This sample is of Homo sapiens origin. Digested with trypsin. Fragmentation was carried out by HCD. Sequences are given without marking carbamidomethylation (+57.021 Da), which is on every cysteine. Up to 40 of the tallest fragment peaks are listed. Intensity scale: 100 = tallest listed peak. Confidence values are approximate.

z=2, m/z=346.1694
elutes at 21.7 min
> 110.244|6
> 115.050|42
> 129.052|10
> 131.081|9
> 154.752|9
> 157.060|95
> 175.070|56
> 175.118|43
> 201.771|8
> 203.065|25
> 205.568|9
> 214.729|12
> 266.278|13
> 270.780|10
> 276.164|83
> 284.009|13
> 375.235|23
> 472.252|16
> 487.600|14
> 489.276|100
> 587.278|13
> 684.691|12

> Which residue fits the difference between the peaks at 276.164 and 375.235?
The spacing of 99.071 matches valine (V), whose residue mass is 99.068.

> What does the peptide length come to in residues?
A total of 6 residues.

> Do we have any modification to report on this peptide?
No, none to report.

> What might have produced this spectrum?
SDNVTR (98%)

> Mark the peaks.
175.070 (a2), 175.118 (y1), 203.065 (b2), 276.164 (y2), 375.235 (y3), 472.252 (y4-NH3), 489.276 (y4), 587.278 (y5-NH3)

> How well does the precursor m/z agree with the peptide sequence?
theoretical_mz=346.1721; error=-7.8 ppm.